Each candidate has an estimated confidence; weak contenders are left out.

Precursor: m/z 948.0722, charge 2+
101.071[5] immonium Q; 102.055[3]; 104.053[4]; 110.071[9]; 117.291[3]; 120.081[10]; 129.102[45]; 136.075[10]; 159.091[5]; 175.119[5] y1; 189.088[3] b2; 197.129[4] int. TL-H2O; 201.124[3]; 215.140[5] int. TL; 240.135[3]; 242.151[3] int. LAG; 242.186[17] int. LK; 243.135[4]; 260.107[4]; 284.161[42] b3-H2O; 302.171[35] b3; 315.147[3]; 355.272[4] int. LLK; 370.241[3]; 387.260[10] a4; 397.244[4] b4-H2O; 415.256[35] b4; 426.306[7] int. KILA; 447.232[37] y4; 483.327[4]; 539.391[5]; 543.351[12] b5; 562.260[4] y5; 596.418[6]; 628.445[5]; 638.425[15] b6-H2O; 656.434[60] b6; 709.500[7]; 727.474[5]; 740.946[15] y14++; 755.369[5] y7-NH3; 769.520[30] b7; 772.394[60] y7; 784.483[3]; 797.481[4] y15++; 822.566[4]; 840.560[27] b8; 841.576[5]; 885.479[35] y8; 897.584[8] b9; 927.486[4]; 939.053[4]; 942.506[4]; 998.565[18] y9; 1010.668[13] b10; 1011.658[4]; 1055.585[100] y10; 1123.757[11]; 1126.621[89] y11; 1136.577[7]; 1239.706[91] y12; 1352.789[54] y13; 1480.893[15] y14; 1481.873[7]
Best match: STLLKILAGIIPIDSGQR (confidence 99%)
Modifications: none; Chemical formula: C85H151N23O25; Calculated monoisotopic mass: 1894.1251 Da; Error: +2.5 ppm; Intensity explained: 82%; Bonds covered: 13 of 17; Protein match: ABC transporter related (Amuc_0996, B2UQT9); Protein positions: 356-373; Measured neutral mass: 1894.130 Da

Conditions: The sample was taken from Akkermansia muciniphila ATCC BAA-835. Proteolysis: trypsin. Fragment spectra were generated by HCD and measured on Orbitrap Exploris 480.